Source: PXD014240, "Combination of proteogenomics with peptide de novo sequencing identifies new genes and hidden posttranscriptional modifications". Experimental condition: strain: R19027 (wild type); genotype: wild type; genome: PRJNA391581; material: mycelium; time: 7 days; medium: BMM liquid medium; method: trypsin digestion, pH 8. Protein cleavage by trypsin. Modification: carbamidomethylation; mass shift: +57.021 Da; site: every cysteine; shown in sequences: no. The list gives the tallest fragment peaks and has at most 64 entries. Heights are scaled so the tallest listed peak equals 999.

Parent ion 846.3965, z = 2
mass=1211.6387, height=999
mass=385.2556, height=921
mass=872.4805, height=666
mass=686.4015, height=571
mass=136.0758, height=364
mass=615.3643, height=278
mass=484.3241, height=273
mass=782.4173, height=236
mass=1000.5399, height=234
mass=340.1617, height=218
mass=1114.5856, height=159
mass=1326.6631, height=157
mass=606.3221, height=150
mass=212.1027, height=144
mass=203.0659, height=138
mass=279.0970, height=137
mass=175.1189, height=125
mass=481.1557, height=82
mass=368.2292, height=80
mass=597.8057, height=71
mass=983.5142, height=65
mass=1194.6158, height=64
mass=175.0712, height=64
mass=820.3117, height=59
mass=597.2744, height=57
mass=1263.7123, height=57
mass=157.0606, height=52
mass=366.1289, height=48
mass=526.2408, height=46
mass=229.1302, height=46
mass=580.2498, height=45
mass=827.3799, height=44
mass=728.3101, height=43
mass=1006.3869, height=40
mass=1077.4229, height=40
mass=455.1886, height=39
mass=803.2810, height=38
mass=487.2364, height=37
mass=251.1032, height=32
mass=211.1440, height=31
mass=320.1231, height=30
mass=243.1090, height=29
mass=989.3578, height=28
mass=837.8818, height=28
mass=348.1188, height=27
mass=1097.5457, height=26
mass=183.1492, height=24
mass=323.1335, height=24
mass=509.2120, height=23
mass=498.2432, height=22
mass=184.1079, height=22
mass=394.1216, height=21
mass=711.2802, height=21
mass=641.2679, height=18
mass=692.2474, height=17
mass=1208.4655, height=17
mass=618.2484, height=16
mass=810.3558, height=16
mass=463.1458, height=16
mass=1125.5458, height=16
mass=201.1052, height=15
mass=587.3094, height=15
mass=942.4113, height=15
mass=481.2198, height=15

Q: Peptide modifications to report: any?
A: No reportable modification.

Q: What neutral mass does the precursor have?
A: 1690.778 Da, the result of (m/z minus 1.00728) times 2.

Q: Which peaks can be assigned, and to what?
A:
175.1189	y1
385.2556	y3
484.3241	y4
615.3643	y5
686.4015	y6
872.4805	y7
1000.5399	y8
1114.5856	y9
1211.6387	y10
606.3221	y10 2+
1326.6631	y11
203.0659	b2
366.1289	b3
481.1557	b4
692.2474	b6
820.3117	b7
1006.3869	b8
1077.4229	b9
1208.4655	b10
368.2292	y3-NH3
983.5142	y8-NH3
1097.5457	y9-NH3
1194.6158	y10-NH3
597.8057	y10-NH3 2+
348.1188	b3-H2O
463.1458	b4-H2O
803.2810	b7-NH3
989.3578	b8-NH3
175.0712	a2
837.8818	prec-NH3 2+
183.1492	internal PL-CO
184.1079	internal PN-CO
211.1440	internal PL
212.1027	internal PN
243.1090	internal NQ
251.1032	internal DY-CO
279.0970	internal DY
340.1617	internal PNQ
394.1216	internal DYD
455.1886	internal DPNQ
526.2408	internal PNQW
597.2744	internal PNQWA
136.0758	Y immonium

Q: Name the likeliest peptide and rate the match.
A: SDYDPNQWAMVPLR [almost certain, 99%]

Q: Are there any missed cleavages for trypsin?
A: Missed sites: 0.

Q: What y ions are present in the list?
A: y1, y3, y4, y5, y6, y7, y8, y9, y10 and y11.

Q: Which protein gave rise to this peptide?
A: UBA domain-containing protein (SMACR_07551, A0A8S8ZZB0), residues 193 to 206.